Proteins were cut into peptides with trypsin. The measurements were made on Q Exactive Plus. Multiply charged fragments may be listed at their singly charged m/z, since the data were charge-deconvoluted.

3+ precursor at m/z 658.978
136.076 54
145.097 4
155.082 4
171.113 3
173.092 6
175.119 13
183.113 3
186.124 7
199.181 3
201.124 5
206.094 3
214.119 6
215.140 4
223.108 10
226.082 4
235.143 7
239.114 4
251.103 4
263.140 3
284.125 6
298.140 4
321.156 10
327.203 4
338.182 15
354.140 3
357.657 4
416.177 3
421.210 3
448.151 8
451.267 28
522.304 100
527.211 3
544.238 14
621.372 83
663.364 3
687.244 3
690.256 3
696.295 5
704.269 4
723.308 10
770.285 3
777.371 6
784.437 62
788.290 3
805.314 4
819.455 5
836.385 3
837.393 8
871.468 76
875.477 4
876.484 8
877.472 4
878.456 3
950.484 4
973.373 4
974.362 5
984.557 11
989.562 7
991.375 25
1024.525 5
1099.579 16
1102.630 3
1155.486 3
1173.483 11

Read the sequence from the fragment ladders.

Precursor (3+) at m/z 658.978: neutral mass 1973.912 Da.

With water plus a proton (19.018) as the starting point, the y ladder from the C-terminus reads:
y1 175.119: +156.101 = R
y2 338.182: +163.063 = Y
y3 451.267: +113.085 = L/I
y4 522.304: +71.037 = A
y5 621.372: +99.068 = V
y6 784.437: +163.065 = Y
y7 871.468: +87.031 = S
y8 984.557: +113.089 = L/I
y9 1099.579: +115.022 = D
Taking the last y ion from MH+ leaves 875.34 = a gap that this step does not resolve

b fragments, read from the N-terminus, starting with one proton (1.007):
b2 173.092: +172.085 = possibly A + T
b4 416.177: +243.085 = possibly D + Q, or E + N, or G + W
b5 544.238: +128.061 = Q
b6 704.269: +160.031 = C(+57.02)
b7 805.314: +101.045 = T
b? 991.375: +186.061 = possibly W, or A + D, or E + G

Across the two ladders, b 805.314 to the complement of y 1099.579: 71.03 = A

Reading, N- to C-terminus: (172.085 Da)(243.085 Da)QC[+57.0215]TADLSYVALYR (unresolved stretches are given as masses). Each L may be isoleucine.

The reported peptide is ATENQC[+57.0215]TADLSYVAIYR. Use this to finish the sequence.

172.085 Da is AT, whose residues add up to 172.085.
243.085 Da is EN, whose residues add up to 243.086.
Peptide mass: 1973.915 Da (calculated).

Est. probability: 99%
Fragment ions: 175.119 [y1] | 338.182 [y2] | 451.267 [y3] | 522.304 [y4] | 621.372 [y5] | 784.437 [y6] | 871.468 [y7] | 984.557 [y8] | 1099.579 [y9] | 173.092 [b2] | 416.177 [b4] | 544.238 [b5] | 704.269 [b6] | 805.314 [b7] | 991.375 [b9] | 321.156 [y2-NH3] | 155.082 [b2-H2O] | 284.125 [b3-H2O] | 527.211 [b5-NH3] | 687.244 [b6-NH3] | 788.290 [b7-NH3] | 973.373 [b9-H2O] | 1173.483 [b11-H2O] | 145.097 [a2] | 171.113 [internal-VA] | 183.113 [internal-LS-H2O] | 201.124 [internal-LS] | 223.108 [internal-SY-CO] | 235.143 [internal-YV-CO] | 251.103 [internal-SY] | 263.140 [internal-YV] | 421.210 [internal-SYVA] | 448.151 [internal-C[+57.0215]TAD] | 136.076 [immonium Y]